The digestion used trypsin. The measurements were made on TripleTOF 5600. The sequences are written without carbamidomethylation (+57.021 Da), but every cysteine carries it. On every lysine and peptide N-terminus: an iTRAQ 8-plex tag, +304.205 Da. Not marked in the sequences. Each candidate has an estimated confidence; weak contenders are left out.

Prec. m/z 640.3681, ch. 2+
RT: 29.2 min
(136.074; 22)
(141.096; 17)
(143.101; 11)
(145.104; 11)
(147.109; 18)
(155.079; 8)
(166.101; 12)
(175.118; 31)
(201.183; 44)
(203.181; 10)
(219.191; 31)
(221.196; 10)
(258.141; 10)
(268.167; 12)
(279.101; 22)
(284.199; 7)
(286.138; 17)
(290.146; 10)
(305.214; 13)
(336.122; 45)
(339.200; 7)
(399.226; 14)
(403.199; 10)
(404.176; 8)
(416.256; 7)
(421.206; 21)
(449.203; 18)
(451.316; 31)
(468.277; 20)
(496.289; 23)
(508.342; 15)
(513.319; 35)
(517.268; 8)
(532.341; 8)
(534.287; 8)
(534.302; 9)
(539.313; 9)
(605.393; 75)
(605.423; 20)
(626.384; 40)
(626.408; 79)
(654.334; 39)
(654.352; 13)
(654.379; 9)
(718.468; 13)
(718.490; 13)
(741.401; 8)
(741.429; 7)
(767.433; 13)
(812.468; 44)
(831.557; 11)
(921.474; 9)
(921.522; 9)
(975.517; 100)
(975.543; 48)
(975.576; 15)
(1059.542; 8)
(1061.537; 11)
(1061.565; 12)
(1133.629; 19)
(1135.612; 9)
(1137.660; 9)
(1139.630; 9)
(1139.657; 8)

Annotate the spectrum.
{"y1 +R": 175.118, "y4 +GIA": 416.256, "y5 +P": 513.319, "y6 +L": 626.408, "y7 +D": 741.429, "y8 +A": 812.468, "b1 +Y": 468.277, "b2 +A": 539.313, "b3 +D": 654.334, "b4 +L": 767.433, "y5-17": 496.289, "internal LPG": 268.167, "imm Y": 136.074, "tag ion": 305.214}

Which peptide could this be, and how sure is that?
YADLPGIAR (confidence 0.99)

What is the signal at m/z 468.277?
Assignment for m/z 468.277: b1, i.e. the first residue (Y), charge 1+.

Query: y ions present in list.
y1, y4, y5, y6, y7 and y8.

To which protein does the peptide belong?
Dynactin subunit 2 (DCTN2, A0ABI7YXV2), residues 6 to 14.